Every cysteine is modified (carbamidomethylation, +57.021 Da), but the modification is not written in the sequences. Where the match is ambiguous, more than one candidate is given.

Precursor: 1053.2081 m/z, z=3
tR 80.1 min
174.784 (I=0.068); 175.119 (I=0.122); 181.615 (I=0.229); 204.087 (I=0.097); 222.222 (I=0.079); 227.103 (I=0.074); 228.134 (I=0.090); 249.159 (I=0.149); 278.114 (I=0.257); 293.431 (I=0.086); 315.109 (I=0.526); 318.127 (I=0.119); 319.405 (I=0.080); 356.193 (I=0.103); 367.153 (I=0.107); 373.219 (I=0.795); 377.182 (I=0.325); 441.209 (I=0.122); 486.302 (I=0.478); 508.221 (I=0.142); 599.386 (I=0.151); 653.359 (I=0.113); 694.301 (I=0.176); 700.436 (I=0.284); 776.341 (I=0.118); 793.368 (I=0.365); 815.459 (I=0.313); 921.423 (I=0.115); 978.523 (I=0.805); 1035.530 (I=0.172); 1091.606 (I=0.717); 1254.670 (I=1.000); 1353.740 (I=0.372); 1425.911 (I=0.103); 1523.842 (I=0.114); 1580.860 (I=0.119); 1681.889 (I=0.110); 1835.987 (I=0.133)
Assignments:
- 175.119: y1 +R
- 373.219: y3 +PT
- 486.302: y4 +L
- 599.386: y5 +I
- 700.436: y6 +T
- 815.459: y7 +D
- 978.523: y8 +Y
- 1091.606: y9 +I
- 1254.670: y10 +Y
- 1353.740: y11 +V
- 1523.842: y13 +GL
- 1580.860: y14 +G
- 1835.987: y17 +GPT
- 278.114: b2 +YN
- 377.182: b3 +V
- 508.221: b4 +M
- 694.301: b5 +W
- 793.368: b6 +V
- 921.423: b7 +Q
- 356.193: y3-NH3
- 776.341: b6-NH3
- 228.134: int(VQ)
- 318.127: int(MW)
Best match: YNVMWVQGSSVAGPTGGLVYIYDTILPTR
P(correct): 99%
Modifications: none; Backbone bonds with an ion: 19 of 28; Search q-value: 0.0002; From protein: Large ribosomal subunit protein uL3m (mRpL3, Q9VXQ0); Species: Drosophila melanogaster; Residues whose order the peaks leave open: Y1-N2, G8-A12, G13-T15, G17-L18, P27-T28

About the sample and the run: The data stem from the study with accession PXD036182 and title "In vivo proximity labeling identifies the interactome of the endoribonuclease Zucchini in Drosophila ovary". Taxon: Drosophila melanogaster. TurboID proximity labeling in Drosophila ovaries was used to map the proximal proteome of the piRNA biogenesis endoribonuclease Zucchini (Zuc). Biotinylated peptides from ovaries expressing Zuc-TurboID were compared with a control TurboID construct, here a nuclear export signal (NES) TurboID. Conditions of this sample: material: ovary; extract: streptavidin-enriched biotinylated peptides. Protease for the digest: trypsin. Acquisition: HCD on Orbitrap Eclipse.